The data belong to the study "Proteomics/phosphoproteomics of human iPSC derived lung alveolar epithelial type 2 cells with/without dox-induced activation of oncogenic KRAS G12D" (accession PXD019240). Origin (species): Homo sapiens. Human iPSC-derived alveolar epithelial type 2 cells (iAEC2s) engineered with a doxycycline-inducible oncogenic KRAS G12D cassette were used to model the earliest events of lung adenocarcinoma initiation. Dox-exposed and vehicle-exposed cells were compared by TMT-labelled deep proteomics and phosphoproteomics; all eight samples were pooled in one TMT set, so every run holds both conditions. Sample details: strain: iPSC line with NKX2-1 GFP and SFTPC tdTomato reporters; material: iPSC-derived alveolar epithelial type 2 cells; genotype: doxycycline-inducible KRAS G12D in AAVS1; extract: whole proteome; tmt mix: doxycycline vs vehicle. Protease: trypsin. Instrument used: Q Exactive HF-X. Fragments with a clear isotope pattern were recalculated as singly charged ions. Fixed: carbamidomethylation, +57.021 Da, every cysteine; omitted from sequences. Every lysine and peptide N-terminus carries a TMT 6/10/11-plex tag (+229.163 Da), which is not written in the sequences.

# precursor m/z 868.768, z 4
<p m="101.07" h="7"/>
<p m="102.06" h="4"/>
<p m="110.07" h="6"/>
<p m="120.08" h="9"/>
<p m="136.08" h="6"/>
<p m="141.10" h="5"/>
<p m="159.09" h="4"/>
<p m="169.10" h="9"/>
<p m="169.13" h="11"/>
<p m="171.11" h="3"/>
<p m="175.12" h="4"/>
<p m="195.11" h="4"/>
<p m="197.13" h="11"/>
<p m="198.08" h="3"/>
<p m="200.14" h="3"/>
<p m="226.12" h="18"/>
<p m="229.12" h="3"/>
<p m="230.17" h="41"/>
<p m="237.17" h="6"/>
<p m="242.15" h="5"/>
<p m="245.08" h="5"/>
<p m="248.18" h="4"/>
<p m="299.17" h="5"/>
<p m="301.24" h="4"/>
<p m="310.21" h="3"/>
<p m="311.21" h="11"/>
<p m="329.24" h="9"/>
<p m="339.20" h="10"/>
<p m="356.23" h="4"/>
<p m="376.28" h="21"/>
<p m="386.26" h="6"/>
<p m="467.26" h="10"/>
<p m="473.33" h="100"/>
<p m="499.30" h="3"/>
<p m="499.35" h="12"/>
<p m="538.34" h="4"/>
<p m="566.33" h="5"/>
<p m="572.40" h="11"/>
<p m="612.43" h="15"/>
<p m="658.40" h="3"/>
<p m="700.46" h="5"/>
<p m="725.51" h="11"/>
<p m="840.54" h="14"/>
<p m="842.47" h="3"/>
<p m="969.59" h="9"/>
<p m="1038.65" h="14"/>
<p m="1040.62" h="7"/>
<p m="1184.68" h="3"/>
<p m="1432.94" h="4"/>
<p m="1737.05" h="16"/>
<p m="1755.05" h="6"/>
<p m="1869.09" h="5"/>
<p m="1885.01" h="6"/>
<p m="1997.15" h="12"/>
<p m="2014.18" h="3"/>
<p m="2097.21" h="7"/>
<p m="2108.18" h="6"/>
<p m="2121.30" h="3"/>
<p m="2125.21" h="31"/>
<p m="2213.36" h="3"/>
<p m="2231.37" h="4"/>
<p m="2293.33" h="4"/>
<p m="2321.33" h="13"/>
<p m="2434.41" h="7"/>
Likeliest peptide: VGILLDEASGVNKNQQPVLPAGLQVPK, 99%
Modifications: only the fixed ones
Chemical formula: C148[13C]12H270N37[15N]3O44
Monoisotopic mass: 3471.0433 Da
Bond coverage: 19 of 26
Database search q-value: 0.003
Protein match: Exosome complex component 10 (EXOSC10, Q01780)
Protein positions: 124-150
Neutral mass: 3471.043 Da
Residues whose order the peaks leave open: S9-G10, V11-K13, P17-V18, P20-L23
Ions assigned: 101.07 imm. Q; 102.06 imm. E; 141.10 internal-PA-CO; 169.10 internal-PA; 169.13 internal-PV-CO; 171.11 internal-GI; 197.13 internal-PV; 226.12 internal-QP; 229.12 internal-LD; 230.17 cleaved tag; 237.17 y2++; 242.15 internal-LQ; 245.08 internal-DE; 299.17 internal-GLQ; 301.24 a1; 310.21 internal-PVL; 329.24 b1; 339.20 internal-LPAG; 376.28 y1; 386.26 b2; 467.26 internal-PAGLQ; 473.33 y2; 499.35 b3; 566.33 internal-PAGLQV; 572.40 y3; 612.43 b4; 700.46 y4; 725.51 b5; 840.54 b6; 969.59 b7; 1038.65 y8; 1040.62 b8; 1184.68 b10; 1737.05 b13-H2O; 1755.05 b13; 1869.09 b14; 1997.15 b15; 2097.21 a16; 2108.18 b16-NH3; 2125.21 b16; 2293.33 a18; 2321.33 b18; 2434.41 b19